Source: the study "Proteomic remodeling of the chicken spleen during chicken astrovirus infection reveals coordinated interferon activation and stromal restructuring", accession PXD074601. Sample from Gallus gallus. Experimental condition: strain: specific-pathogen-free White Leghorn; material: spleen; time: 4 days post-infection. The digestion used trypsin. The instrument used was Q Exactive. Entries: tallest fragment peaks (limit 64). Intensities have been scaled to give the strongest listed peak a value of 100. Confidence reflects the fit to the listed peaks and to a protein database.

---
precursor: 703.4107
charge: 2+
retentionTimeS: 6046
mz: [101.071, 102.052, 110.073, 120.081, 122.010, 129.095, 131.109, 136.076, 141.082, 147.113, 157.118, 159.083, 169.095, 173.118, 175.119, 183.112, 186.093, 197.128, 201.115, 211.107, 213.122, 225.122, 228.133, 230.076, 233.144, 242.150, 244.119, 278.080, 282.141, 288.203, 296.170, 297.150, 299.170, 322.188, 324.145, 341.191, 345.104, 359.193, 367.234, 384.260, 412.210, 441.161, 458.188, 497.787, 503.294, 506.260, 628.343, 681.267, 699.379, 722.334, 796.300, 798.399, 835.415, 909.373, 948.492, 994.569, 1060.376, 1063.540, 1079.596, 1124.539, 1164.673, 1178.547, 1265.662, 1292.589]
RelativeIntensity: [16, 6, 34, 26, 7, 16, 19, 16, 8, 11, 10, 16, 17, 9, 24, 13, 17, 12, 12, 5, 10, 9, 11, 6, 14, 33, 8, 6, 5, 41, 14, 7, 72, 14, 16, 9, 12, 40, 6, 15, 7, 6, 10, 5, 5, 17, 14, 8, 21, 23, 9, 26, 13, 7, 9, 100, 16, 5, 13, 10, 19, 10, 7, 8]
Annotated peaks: {"y1": 175.119, "y2": 288.203, "y6": 628.343, "y7": 699.379, "y10": 994.569, "y10++": 497.787, "y12": 1164.673, "b2": 242.150, "b3": 299.170, "y7-H2O++": 341.191, "b2-NH3": 225.122, "b3-NH3": 282.141, "internal-VAG": 228.133, "internal-GLPV": 367.234, "imm(Q)": 101.071}
What it could be: {"LQGLPVVAGPADIR": 0.99}
Chemical formula: C63H108N18O18
Calculated monoisotopic mass: 1404.8089 Da
Precursor error: -1.5 ppm
Intensity explained: 38%
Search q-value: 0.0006
From protein: RNA binding motif protein 12B (RBM12B, Q5ZHZ9)
Position in protein: 7-20
Stretches of unproven order: L1-Q2, P5-V7, G9-D12